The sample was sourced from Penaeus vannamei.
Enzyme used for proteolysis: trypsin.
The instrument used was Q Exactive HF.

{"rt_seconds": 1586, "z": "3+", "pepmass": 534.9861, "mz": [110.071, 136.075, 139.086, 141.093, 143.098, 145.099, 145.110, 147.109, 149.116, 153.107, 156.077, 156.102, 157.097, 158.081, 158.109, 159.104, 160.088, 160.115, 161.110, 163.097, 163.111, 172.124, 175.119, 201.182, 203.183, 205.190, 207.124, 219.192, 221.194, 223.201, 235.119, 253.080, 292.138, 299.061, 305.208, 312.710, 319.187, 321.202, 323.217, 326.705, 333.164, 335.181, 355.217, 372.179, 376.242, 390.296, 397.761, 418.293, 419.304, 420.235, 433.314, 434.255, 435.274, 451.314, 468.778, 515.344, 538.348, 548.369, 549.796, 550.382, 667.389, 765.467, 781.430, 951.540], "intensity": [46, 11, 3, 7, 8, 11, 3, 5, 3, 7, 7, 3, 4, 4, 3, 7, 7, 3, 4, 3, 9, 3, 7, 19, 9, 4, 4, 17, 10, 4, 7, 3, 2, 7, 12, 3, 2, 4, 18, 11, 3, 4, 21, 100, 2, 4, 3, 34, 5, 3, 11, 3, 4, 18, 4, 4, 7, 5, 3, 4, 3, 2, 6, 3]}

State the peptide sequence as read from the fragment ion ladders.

For the precursor at m/z 534.9861 in charge state 3+, the neutral mass is 1601.936 Da.

y-ion series, C-terminus onward, starting at 19.018 (water plus a proton):
y1 451.314: +432.296 = K(+304.21)
y2 538.348: +87.034 = S
y3 667.389: +129.041 = E
y4 781.430: +114.041 = N
y6 951.540: +170.110 = possibly A + V, or G + L/I
Spacing between the final y ion and MH+: 651.40 = unidentified residues

The b ions, taken from the N-terminus, build up from a proton (1.007):
b1 418.293: +417.286 = L/I with the terminal +304.21
b2 515.344: +97.051 = P

b 515.344 plus y 951.540 differs from the neutral mass plus two protons by 137.07 = H

These steps get as far as [iTRAQ8plex]-LPH[gap 170.110]NESK[iTRAQ8plex], leaving the gaps open. Mass does not tell L from I, so L stands for either.

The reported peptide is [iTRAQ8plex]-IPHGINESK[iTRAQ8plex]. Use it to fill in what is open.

GI weighs 170.106, for the gap of 170.110.
Peptide mass: 1601.935 Da (calculated).

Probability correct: 0.99
Matched peaks:
imm. H	110.07
internal-PHG	292.14
tag ion	305.21
b3++	326.71
b4++	355.22
a1+	390.30
b1+	418.29
y1+	451.31
b6++	468.78
b2+	515.34
y2+	538.35
y3+	667.39
y4+	781.43
y6+	951.54